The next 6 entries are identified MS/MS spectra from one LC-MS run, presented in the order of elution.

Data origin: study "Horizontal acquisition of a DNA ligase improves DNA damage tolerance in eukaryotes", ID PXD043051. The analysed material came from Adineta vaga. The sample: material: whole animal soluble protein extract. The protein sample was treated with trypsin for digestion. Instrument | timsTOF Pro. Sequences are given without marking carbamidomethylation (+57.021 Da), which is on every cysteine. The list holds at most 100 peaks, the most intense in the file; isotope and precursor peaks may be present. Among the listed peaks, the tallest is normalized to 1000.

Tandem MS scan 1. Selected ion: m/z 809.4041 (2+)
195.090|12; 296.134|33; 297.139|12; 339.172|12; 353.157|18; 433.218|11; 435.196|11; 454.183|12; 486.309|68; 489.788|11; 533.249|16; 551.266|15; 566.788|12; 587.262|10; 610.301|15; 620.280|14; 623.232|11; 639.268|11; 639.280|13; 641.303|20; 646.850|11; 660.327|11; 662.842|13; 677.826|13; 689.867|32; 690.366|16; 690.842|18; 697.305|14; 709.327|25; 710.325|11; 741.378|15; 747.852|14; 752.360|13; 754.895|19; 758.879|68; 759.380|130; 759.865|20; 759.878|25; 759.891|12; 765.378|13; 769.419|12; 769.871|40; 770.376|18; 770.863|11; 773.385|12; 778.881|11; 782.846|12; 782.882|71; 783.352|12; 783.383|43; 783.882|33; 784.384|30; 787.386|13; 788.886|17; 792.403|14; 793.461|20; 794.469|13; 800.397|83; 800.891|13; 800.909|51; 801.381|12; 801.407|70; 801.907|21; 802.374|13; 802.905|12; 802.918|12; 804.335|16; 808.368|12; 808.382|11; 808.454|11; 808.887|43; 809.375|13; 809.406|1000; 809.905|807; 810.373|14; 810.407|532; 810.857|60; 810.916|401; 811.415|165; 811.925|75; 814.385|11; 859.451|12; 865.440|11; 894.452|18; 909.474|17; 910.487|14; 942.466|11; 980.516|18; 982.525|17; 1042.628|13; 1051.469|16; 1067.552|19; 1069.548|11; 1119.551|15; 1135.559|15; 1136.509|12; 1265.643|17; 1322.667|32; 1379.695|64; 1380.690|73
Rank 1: THGGPTSATTSAFNLR
Match confidence: secure, 99%
Also possible: none
Chemical formula: C68H108N22O24
Share of listed intensity explained: 65%
Cleavages seen: 7 of 15
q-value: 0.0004
Measured neutral mass: 1616.794 Da
Interpreted peaks:
809.406  precursor(2+)
809.905  precursor(2+) 13C
810.407  precursor(2+) 13C2
810.916  precursor(2+) 13C3
800.397  precursor-H2O(2+)
1380.690  y14 13C
758.879  y15(2+)
1379.695  y14
296.134  b3
1322.667  y13
709.327  b8
1067.552  y10
353.157  b4
980.516  y9
1265.643  y12
909.474  y8
1051.469  b12-H2O
533.249  b6-H2O
551.266  b6
620.280  b7-H2O
297.139  b3 13C
710.325  b8 13C

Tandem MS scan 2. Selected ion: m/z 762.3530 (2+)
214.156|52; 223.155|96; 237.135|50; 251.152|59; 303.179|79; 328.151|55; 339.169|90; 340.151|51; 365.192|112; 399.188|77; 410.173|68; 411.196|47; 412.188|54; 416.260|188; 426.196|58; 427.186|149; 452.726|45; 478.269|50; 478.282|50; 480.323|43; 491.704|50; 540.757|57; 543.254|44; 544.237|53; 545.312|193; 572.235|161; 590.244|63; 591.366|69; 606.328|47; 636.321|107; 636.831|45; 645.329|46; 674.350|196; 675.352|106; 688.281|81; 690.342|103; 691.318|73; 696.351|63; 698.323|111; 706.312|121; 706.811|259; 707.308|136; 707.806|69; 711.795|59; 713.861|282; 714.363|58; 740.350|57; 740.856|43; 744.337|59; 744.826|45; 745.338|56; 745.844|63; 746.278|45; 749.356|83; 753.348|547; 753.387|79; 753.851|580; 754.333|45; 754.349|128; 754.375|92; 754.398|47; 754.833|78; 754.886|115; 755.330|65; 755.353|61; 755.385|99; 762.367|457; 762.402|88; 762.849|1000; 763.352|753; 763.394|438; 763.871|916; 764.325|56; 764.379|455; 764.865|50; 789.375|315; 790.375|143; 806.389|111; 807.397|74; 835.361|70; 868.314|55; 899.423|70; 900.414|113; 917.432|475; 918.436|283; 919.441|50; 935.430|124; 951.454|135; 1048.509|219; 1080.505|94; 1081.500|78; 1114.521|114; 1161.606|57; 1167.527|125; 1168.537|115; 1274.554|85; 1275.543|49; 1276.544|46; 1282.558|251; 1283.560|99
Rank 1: QLDSYQDEELQR
Match confidence: secure, 99%
Also possible: none
Chemical formula: C63H98N18O26
Share of listed intensity explained: 35%
Cleavages seen: 10 of 11
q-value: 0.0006
Measured neutral mass: 1522.691 Da
Interpreted peaks:
753.851  precursor-NH3(2+)
753.348  precursor-H2O(2+)
917.432  y7
789.375  y6
918.436  y7 13C
1282.558  y10
674.350  y5
545.312  y4
416.260  y3
427.186  b4-NH3
790.375  y6 13C
754.349  precursor-NH3(2+) 13C
1167.527  y9
1168.537  y9 13C
900.414  y7-NH3
698.323  y11(2+)
675.352  y5 13C
1283.560  y10 13C
1080.505  y8
339.169  b3-H2O
303.179  y2
1081.500  y8 13C
899.423  y7-H2O
590.244  b5-NH3
426.196  b4-H2O
540.757  y8(2+)
214.156  a2
340.151  b3-NH3
919.441  y7 13C2

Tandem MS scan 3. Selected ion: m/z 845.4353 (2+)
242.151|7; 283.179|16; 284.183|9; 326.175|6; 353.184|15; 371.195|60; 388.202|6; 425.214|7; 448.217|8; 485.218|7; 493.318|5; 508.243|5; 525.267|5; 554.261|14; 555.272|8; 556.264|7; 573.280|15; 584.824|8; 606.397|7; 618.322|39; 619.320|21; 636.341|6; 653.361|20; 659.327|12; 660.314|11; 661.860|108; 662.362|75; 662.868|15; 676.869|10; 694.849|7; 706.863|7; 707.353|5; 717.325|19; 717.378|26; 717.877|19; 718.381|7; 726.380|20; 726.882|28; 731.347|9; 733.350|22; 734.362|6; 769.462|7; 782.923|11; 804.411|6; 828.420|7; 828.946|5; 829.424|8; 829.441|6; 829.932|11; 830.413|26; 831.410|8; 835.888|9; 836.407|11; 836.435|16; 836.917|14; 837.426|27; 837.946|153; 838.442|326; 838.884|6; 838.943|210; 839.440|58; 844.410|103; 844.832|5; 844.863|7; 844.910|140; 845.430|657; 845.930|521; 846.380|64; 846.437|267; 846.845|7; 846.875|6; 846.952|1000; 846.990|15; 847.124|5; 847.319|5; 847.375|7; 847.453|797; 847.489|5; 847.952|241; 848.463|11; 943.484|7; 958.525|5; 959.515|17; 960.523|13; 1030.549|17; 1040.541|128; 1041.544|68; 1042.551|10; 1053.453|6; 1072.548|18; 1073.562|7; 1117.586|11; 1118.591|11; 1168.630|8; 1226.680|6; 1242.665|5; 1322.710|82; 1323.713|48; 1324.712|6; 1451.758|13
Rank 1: KMQNASALIDGLSGER
Match confidence: probable, 90%
Also possible: none
Chemical formula: C69H120N22O25S
Share of listed intensity explained: 30%
Cleavages seen: 7 of 15
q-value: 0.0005
Measured neutral mass: 1688.856 Da
Interpreted peaks:
845.430  precursor(2+)
845.930  precursor(2+) 13C
846.437  precursor(2+) 13C2
618.322  y6
837.426  precursor-NH3(2+) 13C
733.350  y7
619.320  y6 13C
1072.548  b10
959.515  y9
1030.549  y10
836.435  precursor-H2O(2+)
573.280  b5
836.917  precursor-NH3(2+)
960.523  y9 13C
1117.586  y11
1118.591  y11 13C
660.314  b6
731.347  b7
448.217  y4
555.272  b5-H2O
556.264  b5-NH3
706.863  y14-H2O(2+)
485.218  b4-NH3
828.420  y8-H2O
388.202  b3
1242.665  b12
707.353  y14-NH3(2+)

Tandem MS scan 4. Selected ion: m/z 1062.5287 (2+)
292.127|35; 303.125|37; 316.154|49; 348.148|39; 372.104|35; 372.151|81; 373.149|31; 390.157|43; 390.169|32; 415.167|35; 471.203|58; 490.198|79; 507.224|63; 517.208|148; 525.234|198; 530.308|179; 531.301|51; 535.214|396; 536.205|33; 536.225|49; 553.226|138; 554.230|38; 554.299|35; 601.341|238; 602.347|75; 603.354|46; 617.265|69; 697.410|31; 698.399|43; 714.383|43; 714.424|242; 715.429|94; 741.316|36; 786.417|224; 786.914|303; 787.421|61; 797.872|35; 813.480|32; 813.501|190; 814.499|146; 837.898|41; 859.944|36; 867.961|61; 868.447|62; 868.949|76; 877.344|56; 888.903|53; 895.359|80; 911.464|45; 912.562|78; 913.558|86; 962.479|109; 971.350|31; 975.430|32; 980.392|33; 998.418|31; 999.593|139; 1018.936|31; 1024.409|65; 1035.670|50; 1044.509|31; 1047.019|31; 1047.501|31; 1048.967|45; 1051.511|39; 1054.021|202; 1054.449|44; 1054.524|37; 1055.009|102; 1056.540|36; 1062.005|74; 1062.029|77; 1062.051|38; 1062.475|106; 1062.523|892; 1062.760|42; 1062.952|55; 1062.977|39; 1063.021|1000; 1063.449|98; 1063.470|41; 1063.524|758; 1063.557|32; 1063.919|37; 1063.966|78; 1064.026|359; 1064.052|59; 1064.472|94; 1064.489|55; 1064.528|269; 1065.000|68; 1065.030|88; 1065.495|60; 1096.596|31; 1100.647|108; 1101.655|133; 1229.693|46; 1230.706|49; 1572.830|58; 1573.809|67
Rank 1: NSTSYPNMETSIVLGNIQR
Match confidence: probable, 90%
Also possible: none
Chemical formula: C89H146N26O32S
Share of listed intensity explained: 36%
Cleavages seen: 8 of 18
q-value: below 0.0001
Measured neutral mass: 2123.043 Da
Interpreted peaks:
1062.523  precursor(2+)
535.214  b5-H2O
786.914  y14(2+) 13C
786.417  y14(2+)
1054.021  precursor-NH3(2+)
525.234  a5
530.308  y4
999.593  y9
553.226  b5
1101.655  y10 13C
1100.647  y10
913.558  y8 13C
372.151  b4-H2O
895.359  b8
912.562  y8
1024.409  b9
787.421  y14(2+) 13C2
867.961  y15(2+)
877.344  b8-H2O
1230.706  y11 13C
1229.693  y11
911.464  y16(2+)
390.157  b4
554.230  b5 13C
303.125  b3
1054.524  precursor-NH3(2+) 13C
536.205  b5-NH3

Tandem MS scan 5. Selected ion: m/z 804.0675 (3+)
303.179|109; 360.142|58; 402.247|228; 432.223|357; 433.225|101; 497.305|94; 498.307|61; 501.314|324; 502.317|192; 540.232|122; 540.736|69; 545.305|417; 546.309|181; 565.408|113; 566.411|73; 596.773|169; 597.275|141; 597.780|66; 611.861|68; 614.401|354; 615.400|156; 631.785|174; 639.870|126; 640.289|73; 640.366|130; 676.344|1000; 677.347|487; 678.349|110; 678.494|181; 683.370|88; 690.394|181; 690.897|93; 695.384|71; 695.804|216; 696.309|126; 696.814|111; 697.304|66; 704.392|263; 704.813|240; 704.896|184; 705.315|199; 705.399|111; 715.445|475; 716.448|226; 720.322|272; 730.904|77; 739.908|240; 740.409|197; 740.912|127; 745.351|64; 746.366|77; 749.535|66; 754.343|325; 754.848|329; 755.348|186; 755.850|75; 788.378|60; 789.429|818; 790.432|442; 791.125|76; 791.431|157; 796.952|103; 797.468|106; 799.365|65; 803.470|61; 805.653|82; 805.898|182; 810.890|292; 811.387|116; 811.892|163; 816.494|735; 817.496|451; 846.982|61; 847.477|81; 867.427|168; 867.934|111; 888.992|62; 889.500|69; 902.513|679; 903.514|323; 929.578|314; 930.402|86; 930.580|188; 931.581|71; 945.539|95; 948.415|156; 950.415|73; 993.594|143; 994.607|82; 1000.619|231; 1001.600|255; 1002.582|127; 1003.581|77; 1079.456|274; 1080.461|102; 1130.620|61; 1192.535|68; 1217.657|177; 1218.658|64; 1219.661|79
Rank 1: EFDKAEPMMISEVLLMLEQR as its M+1 isotope
Match confidence: probable, 90%
Also possible: none
Chemical formula: C105H173N25O33S3
Share of listed intensity explained: 54%
Cleavages seen: 12 of 19
Measured neutral mass: 2409.181 Da (M+1 peak)
Interpreted peaks:
676.344  y5
789.429  y6
902.513  y7
677.347  y5 13C
790.432  y6 13C
545.305  y4
432.223  y3
754.848  b13(2+) 13C
754.343  b13(2+)
903.514  y7 13C
810.890  b14(2+)
1079.456  b9
720.322  b6
704.813  b12(2+)
695.804  b12-H2O(2+)
705.315  b12(2+) 13C
755.348  b13(2+) 13C2
546.309  y4 13C
1217.657  y10
631.785  b11-NH3(2+)
596.773  b10(2+)
867.427  b15(2+)
811.892  b14(2+) 13C2
791.431  y6 13C2
948.415  b8
597.275  b10(2+) 13C
696.309  b12-H2O(2+) 13C
540.232  b9(2+)
811.387  b14(2+) 13C
696.814  b12-H2O(2+) 13C2
867.934  b15(2+) 13C
678.349  y5 13C2
303.179  y2
1080.461  b9 13C
433.225  y3 13C
930.402  b8-H2O
1219.661  y10 13C2
755.850  b13(2+) 13C3
640.289  b11(2+)
540.736  b9(2+) 13C
1192.535  b10
597.780  b10(2+) 13C2
799.365  b7-H2O
1218.658  y10 13C
1130.620  y9
360.142  int PMM
Probable co-eluting peptide: KPLLIIAEDIDGEALTTLVLNR/3 at m/z 803.13, with y3 402.247, y4 501.314, b5 565.408, y5 614.401, b6 678.494, y6 715.445, b7 749.535, y7 816.494, y8 929.578, b9 993.594, y9 1000.619

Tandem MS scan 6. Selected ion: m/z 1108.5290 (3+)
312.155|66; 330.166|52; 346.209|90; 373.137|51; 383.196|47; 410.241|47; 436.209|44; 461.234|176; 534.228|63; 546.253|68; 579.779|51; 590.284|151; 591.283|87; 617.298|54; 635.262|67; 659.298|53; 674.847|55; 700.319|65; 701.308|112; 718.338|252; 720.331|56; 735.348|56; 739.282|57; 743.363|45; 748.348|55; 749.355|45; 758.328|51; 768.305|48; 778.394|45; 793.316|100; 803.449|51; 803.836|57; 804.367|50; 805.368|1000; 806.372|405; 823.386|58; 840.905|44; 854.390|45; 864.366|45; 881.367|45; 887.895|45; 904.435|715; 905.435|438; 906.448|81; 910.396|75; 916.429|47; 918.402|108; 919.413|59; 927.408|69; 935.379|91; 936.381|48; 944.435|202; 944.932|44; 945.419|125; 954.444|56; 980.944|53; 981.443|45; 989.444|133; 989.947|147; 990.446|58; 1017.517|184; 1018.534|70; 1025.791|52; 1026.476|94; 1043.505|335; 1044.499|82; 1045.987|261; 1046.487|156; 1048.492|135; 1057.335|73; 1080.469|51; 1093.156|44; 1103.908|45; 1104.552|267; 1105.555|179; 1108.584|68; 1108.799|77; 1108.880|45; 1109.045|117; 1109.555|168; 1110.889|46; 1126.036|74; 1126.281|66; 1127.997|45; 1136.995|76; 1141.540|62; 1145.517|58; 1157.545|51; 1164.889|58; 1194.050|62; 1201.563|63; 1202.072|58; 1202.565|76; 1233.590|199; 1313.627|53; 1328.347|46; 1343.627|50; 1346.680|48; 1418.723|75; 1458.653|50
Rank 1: TLDTNNDGLVNWTDFEAAIESIVSQEDAQK
Match confidence: secure, 99%
Also possible: none
Chemical formula: C142H219N37O55
Share of listed intensity explained: 52%
Cleavages seen: 16 of 29
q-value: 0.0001
Measured neutral mass: 3322.565 Da
Interpreted peaks:
805.368  y7
904.435  y8
905.435  y8 13C
806.372  y7 13C
1043.505  b10
1104.552  y10
718.338  y6
944.435  b9
1233.590  y11
1017.517  y9
1105.555  y10 13C
461.234  y4
590.284  y5
701.308  y6-NH3
1026.476  b10-NH3
346.209  y3
591.283  y5 13C
927.408  b9-NH3
312.155  b3-H2O
700.319  y6-H2O
617.298  y11(2+)
659.298  b6
330.166  b3
1157.545  b11
373.137  int QED
1343.627  b12
1346.680  y12